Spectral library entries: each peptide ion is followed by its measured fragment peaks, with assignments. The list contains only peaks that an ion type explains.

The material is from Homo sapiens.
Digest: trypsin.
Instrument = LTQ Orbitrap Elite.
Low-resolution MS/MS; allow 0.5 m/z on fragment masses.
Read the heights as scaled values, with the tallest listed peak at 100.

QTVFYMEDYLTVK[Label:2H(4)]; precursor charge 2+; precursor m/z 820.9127
311.11 3 <b3-H2O>
351.20 4 <y3>
459.15 8 <b4-NH3>
464.20 5 <y4>
476.31 3 <b4>
621.28 6 <b5-H2O>
622.25 7 <b5-NH3>
742.60 31 <y6>
811.81 100 <precursor-H2O^2+>
871.50 18 <y7>
882.43 18 <b7-NH3>
883.49 8 <b7-NH3 13C>
1002.46 39 <y8>
1003.53 5 <y8 13C>
1165.56 28 <y9>
1166.59 6 <y9 13C>
1312.61 19 <y10>
1411.64 10 <y11>
1412.67 3 <y11 13C>
Probability: 0.99

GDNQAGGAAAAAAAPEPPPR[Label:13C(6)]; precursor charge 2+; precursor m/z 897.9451
472.26 56 <y4>
473.26 9 <y4 13C>
486.27 3 <b5>
583.47 4 <y5-H2O>
653.27 4 <b8-H2O>
654.25 7 <b8-NH3>
671.23 5 <b8>
698.40 100 <y6>
699.38 30 <y6 13C>
725.22 7 <b9-NH3>
742.36 6 <b9>
769.44 65 <y7>
770.44 24 <y7 13C>
795.38 5 <b10-H2O>
813.36 13 <b10>
840.47 45 <y8>
884.39 16 <b11>
911.52 35 <y9>
912.57 14 <y9 13C>
937.38 8 <b12-H2O>
955.44 12 <b12>
956.37 4 <b12 13C>
982.55 30 <y10>
983.59 13 <y10 13C>
1008.45 9 <b13-H2O>
1009.46 16 <b13-NH3>
1026.46 35 <b13>
1027.42 18 <b13 13C>
1053.63 20 <y11>
1080.52 22 <b14-NH3>
1081.56 10 <b14-NH3 13C>
1097.48 64 <b14>
1098.55 28 <b14 13C>
1124.60 25 <y12>
1125.65 13 <y12 13C>
1194.49 3 <b15>
1252.74 6 <y14>
1309.70 14 <y15>
1310.80 13 <y15 13C>
1323.62 28 <b16>
1324.69 20 <b16 13C>
1380.82 8 <y16>
1381.98 4 <y16 13C>
1420.75 3 <b17>
Probability: 0.99

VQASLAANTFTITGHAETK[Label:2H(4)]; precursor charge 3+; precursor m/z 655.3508
228.06 6 <b2>
299.07 4 <b3>
374.14 6 <y7^2+>
622.55 5 <y18^3+>
646.56 12 <y6>
698.08 8 <y13^2+>
733.61 19 <y14^2+>
790.13 7 <y15^2+>
833.66 27 <y16^2+>
860.26 8 <y8>
868.97 100 <y17^2+>
933.31 2 <y18^2+>
Probability: 0.99

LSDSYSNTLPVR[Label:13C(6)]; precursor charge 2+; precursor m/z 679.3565
377.25 100 <y3>
378.17 9 <y3 13C>
403.16 8 <b4>
490.33 33 <y4>
491.37 10 <y4 13C>
538.25 10 <a5>
548.17 15 <b5-H2O>
566.26 19 <b5>
570.40 13 <y10-H2O^2+>
591.44 25 <y5>
705.52 21 <y6>
767.31 9 <b7>
774.55 9 <y7-H2O>
792.51 73 <y7>
868.43 14 <b8>
955.60 19 <y8>
963.52 40 <b9-H2O>
981.48 41 <b9>
1042.62 11 <y9>
1043.68 6 <y9 13C>
1157.62 17 <y10>
Probability: 0.99